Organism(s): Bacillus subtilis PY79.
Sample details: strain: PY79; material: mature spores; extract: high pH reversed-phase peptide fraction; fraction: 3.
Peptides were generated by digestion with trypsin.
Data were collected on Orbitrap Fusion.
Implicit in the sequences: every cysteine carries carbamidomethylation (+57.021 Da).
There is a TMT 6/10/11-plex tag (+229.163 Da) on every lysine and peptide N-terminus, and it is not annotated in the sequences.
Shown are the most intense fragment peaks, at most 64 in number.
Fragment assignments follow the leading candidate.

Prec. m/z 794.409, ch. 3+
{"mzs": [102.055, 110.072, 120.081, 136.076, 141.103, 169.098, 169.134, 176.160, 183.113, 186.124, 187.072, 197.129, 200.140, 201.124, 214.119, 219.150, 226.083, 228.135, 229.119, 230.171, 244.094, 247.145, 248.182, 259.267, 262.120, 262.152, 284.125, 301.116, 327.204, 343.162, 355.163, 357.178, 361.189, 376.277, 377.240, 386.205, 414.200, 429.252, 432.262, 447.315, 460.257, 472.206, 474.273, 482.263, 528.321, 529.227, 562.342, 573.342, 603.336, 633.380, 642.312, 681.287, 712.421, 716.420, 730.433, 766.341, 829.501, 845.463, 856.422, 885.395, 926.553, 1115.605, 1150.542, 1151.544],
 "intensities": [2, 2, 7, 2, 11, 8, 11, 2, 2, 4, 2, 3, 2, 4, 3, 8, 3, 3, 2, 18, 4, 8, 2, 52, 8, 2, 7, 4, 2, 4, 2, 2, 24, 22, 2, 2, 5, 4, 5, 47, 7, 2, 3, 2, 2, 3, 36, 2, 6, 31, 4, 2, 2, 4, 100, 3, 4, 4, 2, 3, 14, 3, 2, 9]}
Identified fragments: 262.152 -> y2+, 766.341 -> y6+, 1150.542 -> y10+, 377.240 -> b1+, 603.336 -> b3+, 716.420 -> b4+, 845.463 -> b5+, 102.055 -> E immonium, 120.081 -> F immonium, 136.076 -> Y immonium, 230.171 -> whole tag
Sequence: FPEIETVSVPSSLPYDESR, 90%
PTMs: only the fixed ones | Elemental formula: C104[13C]4H166N23[15N]O36 | Calculated mass: 2380.2001 Da | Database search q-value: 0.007